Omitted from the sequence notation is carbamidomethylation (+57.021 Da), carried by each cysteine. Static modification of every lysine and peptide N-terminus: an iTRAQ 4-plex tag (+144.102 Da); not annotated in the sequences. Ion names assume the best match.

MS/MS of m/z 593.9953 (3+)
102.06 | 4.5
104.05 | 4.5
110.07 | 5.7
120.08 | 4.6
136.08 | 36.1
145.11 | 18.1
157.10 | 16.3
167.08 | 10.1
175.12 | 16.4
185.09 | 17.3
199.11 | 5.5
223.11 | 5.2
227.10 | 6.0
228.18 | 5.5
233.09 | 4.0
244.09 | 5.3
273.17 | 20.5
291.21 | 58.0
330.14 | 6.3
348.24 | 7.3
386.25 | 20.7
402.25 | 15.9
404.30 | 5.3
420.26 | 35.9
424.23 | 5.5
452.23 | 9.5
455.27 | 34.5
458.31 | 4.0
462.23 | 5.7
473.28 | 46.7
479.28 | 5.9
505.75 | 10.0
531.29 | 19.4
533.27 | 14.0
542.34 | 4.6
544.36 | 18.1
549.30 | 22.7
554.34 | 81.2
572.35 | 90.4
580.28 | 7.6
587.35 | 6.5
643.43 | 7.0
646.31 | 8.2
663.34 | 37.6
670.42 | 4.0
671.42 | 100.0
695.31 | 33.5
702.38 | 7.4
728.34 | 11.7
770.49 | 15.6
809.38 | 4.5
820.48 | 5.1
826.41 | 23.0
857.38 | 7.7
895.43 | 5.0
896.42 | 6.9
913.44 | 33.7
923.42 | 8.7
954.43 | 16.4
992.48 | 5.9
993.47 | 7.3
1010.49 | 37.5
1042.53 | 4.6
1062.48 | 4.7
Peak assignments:
* 291.21 = y1
* 420.26 = y2
* 549.30 = y3
* 663.34 = y4
* 826.41 = y5
* 913.44 = y6
* 1010.49 = y7
* 505.75 = y7(2+)
* 273.17 = b1
* 386.25 = b2
* 473.28 = b3
* 572.35 = b4
* 671.42 = b5
* 770.49 = b6
* 402.25 = y2-18
* 531.29 = y3-18
* 809.38 = y5-17
* 895.43 = y6-18
* 896.42 = y6-17
* 992.48 = y7-18
* 993.47 = y7-17
* 455.27 = b3-18
* 554.34 = b4-18
* 544.36 = a4
* 643.43 = a5
* 157.10 = internal PS-28
* 167.08 = internal PS-18
* 185.09 = internal PS
* 244.09 = internal NE
* 102.06 = imm E
* 136.08 = imm Y
* 145.11 = cleaved tag
Putative IDs:
* QLSVVVPSYNEEK, confident, 99%
PTMs: only the fixed ones | Chemical formula: C74[13C]6H130N18[15N]2O25 | Error: -1.0 ppm | Backbone bonds with an ion: 12 of 12 | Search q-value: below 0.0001 | Protein: Dolichyl-phosphate beta-glucosyltransferase (Alg5, Q9DB25) | Residues: 66-78 | Species: Mus musculus | Observed mass: 1778.964 Da | Stretches of unproven order: none

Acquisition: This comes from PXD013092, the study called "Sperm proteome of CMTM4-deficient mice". Biological source: Mus musculus. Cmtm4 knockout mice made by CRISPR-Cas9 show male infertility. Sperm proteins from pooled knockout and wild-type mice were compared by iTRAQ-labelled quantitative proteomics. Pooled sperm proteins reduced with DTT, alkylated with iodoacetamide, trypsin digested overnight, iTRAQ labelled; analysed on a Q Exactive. Experimental condition: material: sperm; itraq mix: Cmtm4 knockout and wild type. The peptides result from digestion with trypsin. Which instrument? Q Exactive.